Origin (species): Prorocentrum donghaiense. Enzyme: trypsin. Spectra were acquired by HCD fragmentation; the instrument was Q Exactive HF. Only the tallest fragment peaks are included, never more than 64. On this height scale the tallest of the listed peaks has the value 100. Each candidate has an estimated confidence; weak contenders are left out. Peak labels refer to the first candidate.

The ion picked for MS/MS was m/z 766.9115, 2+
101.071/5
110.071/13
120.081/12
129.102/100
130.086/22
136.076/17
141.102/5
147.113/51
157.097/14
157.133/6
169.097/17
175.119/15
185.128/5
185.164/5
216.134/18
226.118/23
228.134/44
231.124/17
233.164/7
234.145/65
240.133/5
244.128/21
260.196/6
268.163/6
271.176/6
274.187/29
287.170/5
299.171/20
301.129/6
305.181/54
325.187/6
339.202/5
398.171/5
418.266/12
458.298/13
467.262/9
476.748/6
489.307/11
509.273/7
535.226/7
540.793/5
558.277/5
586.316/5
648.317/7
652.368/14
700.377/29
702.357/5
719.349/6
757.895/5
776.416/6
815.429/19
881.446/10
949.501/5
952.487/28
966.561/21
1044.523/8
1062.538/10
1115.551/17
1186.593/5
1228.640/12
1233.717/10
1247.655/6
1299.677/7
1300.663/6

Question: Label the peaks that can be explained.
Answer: y(1) +K at 147.113; y(2) +S at 234.145; y(3) +A at 305.181; y(4) +I at 418.266; y(5) +A at 489.307; y(6) +Y at 652.368; y(7) +Y at 815.429; y(8) +H at 952.487; y(8)++ at 476.748; y(9)++ +K at 540.793; b(7) at 881.446; b(8) +Y at 1044.523; b(9) +A at 1115.551; b(9)++ at 558.277; b(10) +I at 1228.640; b(11) +A at 1299.677; y(1)-H2O at 129.102; y(1)-NH3 at 130.086; y(2)-H2O at 216.134; y(3)-H2O at 287.170; b(6)-H2O at 700.377; parent-H2O++ at 757.895; int(AI-CO) at 157.133; int(AI) at 185.128; int(DK) at 244.128; int(HY) at 301.129; int(YYA) at 398.171; int(HYYA) at 535.226; immonium Q at 101.071; immonium H at 110.071; immonium Y at 136.076

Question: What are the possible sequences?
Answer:
#1 [-17.0265]-QLIDKHYYAIASK (99%)